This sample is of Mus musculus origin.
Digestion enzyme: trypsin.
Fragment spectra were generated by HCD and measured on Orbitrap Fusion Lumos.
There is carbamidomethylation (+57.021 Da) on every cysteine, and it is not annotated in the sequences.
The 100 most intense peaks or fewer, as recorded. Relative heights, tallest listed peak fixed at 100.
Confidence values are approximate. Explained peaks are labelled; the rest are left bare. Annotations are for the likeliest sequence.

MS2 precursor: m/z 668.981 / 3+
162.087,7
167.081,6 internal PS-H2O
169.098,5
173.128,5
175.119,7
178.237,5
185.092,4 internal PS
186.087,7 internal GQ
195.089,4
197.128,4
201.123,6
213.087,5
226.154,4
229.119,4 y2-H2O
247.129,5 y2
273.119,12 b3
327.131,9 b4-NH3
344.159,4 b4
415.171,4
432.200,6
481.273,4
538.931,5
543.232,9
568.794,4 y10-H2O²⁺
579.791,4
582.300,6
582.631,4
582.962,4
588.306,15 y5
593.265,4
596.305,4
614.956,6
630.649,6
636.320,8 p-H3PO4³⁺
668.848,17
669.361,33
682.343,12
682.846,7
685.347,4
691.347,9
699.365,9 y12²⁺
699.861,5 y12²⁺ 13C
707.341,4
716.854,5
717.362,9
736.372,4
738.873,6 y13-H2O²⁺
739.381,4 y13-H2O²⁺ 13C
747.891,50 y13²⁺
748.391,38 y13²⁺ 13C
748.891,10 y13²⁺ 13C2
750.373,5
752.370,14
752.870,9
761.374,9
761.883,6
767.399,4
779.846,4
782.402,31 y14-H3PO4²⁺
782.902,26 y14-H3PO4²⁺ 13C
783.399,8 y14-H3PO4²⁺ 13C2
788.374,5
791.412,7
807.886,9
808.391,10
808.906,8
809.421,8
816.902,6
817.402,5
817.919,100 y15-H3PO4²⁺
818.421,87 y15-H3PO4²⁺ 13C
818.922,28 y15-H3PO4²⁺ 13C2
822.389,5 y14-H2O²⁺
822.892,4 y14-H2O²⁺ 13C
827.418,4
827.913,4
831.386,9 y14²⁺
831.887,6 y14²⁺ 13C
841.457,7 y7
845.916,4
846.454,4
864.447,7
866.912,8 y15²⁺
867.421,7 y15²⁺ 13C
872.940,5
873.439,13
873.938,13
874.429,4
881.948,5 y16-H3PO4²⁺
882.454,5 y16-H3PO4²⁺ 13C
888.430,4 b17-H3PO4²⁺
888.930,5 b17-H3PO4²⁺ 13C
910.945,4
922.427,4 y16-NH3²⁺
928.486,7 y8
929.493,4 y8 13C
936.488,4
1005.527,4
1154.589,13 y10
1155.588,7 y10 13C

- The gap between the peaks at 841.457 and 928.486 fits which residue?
  Taking the difference yields 87.029, in agreement with serine (S), residue mass 87.032.

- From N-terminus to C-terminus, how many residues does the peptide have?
  Number of residues: 18.

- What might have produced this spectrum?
    SGQAS(ph)PSRPESPRPPFDL | almost certain

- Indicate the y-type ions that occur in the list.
  y2, y5, y7, y8, y10, y12, y13, y14 and y15.

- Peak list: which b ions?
  b3 and b4.